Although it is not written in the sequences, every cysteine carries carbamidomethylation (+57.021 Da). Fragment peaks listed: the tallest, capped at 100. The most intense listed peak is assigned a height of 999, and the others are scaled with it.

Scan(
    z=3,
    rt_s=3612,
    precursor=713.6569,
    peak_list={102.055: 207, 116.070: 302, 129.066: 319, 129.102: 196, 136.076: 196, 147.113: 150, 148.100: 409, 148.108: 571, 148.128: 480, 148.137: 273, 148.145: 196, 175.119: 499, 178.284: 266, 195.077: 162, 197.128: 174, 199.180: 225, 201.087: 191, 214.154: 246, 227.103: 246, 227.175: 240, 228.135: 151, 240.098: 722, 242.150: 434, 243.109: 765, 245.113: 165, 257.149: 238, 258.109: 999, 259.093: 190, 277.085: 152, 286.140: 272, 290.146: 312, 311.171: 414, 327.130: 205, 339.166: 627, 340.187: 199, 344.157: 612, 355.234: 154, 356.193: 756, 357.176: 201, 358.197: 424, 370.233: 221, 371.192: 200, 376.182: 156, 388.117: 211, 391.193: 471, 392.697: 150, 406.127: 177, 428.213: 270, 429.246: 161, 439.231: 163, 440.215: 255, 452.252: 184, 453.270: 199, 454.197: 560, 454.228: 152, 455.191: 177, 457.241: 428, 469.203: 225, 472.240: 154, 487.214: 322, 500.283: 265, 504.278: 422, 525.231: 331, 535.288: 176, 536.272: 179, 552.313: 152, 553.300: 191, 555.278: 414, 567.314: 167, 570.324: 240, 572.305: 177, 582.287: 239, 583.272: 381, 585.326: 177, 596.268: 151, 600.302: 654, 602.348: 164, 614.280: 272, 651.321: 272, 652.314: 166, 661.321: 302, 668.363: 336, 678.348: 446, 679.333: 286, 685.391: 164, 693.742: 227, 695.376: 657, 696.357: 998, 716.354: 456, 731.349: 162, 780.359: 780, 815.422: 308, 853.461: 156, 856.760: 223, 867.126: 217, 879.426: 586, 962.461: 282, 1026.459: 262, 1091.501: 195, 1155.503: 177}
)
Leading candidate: EQVDAALGAEEM(ox)VEM(ox)LTDR [0.99]
PTMs: oxidation on M12 and oxidation on M15 | Error: -0.9 ppm | Intensity explained: 35% | Bonds covered: 12 of 18 | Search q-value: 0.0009
Peak labels: 102.055 a1, 175.119 y1, 240.098 b2-H2O, 242.150 internal-ALG, 258.109 b2, 286.140 internal-VDA, 290.146 y2, 339.166 b3-H2O, 357.176 b3, 371.192 internal-DAAL, 388.117 internal-EEM(ox)-H2O, 391.193 y3, 406.127 internal-EEM(ox), 440.215 y7 2+, 454.197 b4-H2O, 504.278 y4, 525.231 b5-H2O, 596.268 b6-H2O, 614.280 b6, 651.321 y5, 716.354 y6-CH4SO, 780.359 y6, 815.422 y7-CH4SO, 879.426 y7, 962.461 y8-CH4SO, 1026.459 y8, 1091.501 y9-CH4SO, 1155.503 y9

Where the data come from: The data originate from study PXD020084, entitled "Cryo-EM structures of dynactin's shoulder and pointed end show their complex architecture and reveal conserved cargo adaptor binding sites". The origin of the sample is Homo sapiens. Purified dynactin crosslinked with BS3, acetone precipitated, reduced, alkylated, Lys-C/trypsin digested; crosslinks enriched by SCX or peptide SEC fractionation; nanoLC on 50 cm EASY-Spray column, Orbitrap Fusion Lumos data-dependent acquisition. Conditions of this sample: run type: fraction series; material: purified dynactin complex from brain; treatment: BS3 crosslinking; dose: 1.5 mM BS3; time: 2 hours crosslinking at 4 °C; extract: strong cation exchange crosslink enrichment; fraction: SCX fractions 24-27. Digestion protease: trypsin. Run on Orbitrap Fusion Lumos.